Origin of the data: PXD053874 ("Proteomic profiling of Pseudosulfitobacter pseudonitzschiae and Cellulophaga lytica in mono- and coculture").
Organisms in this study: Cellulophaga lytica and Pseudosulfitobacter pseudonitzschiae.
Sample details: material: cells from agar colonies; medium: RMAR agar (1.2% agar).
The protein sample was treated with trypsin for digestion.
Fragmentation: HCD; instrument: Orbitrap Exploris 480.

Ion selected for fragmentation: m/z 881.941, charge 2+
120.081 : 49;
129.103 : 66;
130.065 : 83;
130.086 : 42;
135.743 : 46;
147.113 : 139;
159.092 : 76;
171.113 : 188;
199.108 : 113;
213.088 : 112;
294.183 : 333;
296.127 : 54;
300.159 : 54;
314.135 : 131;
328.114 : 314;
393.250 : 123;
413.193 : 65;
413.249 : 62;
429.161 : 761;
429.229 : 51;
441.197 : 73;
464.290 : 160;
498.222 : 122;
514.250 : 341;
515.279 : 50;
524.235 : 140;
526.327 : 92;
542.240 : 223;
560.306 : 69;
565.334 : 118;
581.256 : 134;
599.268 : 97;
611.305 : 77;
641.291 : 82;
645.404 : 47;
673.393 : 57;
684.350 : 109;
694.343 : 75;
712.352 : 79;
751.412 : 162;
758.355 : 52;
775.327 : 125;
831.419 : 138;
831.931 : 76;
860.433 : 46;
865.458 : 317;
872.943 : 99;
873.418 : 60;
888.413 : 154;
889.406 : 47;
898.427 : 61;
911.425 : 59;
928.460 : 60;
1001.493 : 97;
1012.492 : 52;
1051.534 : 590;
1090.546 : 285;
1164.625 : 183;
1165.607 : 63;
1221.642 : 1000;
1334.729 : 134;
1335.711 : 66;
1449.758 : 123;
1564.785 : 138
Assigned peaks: 147.113 [y1 +K], 294.183 [y2 +F], 393.250 [y3 +V], 464.290 [y4 +A], 565.334 [y5 +T], 751.412 [y6 +W], 865.458 [y7 +N], 1051.534 [y8 +W], 1164.625 [y9 +L], 1221.642 [y10 +G], 1334.729 [y11 +I], 1449.758 [y12 +D], 1564.785 [y13 +D], 831.419 [y14++ +P], 199.108 [b2 +TP], 314.135 [b3 +D], 429.161 [b4 +D], 542.240 [b5 +I], 599.268 [b6 +G], 712.352 [b7 +L], 898.427 [b8 +W], 1012.492 [b9 +N], 129.103 [y1-H2O], 130.086 [y1-NH3], 296.127 [b3-H2O], 524.235 [b5-H2O], 581.256 [b6-H2O], 694.343 [b7-H2O], 171.113 [a2], 514.250 [a5], 872.943 [prec-H2O++], 873.418 [prec-NH3++], 213.088 [int PD], 328.114 [int PDD], 441.197 [int PDDI], 498.222 [int PDDIG], 611.305 [int PDDIGL], 120.081 [immonium F], 159.092 [immonium W]
Candidate: TPDDIGLWNWTAVFK (prob. 90%)
Modifications: none; Theoretical neutral mass: 1761.8726 Da; Intensity explained: 78%; Backbone bonds with an ion: 14 of 14; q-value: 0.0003; Protein: Carbohydrate binding family 6 (Celly_3114, F0RDX6); Observed mass: 1761.867 Da; Peptide ends: one end was not made by the enzyme; Order not fixed by the main ion series: none